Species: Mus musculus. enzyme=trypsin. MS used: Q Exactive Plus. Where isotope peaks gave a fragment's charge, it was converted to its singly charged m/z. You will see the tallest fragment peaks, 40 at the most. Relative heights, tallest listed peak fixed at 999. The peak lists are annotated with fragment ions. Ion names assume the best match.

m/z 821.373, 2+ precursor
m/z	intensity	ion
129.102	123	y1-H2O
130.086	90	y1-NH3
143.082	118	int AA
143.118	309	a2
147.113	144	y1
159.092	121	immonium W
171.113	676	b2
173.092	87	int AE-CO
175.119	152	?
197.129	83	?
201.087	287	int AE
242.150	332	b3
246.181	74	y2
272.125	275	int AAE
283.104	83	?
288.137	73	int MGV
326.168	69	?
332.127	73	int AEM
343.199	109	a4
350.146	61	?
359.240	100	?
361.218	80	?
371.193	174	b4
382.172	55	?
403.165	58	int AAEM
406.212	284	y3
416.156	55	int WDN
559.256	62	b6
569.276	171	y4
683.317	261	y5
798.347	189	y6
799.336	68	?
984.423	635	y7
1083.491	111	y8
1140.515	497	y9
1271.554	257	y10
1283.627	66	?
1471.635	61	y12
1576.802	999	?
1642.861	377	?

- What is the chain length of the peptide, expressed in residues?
  Length: 14 residues.

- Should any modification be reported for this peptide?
  Yep: carbamidomethylation on C12.

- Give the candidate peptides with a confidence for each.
  * VAAEMGVWDNYC[Carbamidomethyl]VK [99%]

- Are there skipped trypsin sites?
  No missed cleavages.